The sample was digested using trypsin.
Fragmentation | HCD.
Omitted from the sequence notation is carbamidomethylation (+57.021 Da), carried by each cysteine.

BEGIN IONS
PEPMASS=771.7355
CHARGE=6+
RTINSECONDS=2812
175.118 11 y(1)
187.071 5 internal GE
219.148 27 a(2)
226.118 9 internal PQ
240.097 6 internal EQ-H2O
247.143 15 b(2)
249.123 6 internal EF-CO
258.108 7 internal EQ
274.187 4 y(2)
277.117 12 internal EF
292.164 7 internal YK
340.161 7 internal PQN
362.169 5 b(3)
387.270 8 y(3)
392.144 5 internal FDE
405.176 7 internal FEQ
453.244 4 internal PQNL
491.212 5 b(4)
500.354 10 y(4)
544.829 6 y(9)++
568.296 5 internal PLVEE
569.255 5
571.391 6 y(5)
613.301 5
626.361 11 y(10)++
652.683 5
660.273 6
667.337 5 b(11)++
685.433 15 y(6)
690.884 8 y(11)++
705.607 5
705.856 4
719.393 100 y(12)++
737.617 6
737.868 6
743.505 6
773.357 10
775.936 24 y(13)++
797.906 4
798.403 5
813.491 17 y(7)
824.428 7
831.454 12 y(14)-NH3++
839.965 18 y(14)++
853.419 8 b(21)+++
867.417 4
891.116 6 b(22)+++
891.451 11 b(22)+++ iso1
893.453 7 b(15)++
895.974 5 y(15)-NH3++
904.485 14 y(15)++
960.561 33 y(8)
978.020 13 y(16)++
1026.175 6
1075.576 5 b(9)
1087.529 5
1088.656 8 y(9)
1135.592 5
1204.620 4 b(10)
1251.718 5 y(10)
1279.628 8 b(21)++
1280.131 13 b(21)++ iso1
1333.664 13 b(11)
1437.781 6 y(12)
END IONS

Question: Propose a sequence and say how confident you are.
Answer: {"VFDEFKPLVEEPQNLIKQNCELFEQLGEYKFQNALLVR": "99%"}

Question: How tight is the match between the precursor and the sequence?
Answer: The calculated value is m/z 771.7352, and the resulting error is +0.4 ppm.

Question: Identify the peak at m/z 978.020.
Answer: m/z 978.020: y(16)++, the last 16 residues (FEQLGEYKFQNALLVR), charge 2+.

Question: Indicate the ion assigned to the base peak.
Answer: The peak at m/z 719.393 is the ion y(12)++, which here means the last 12 residues (GEYKFQNALLVR), charge 2+.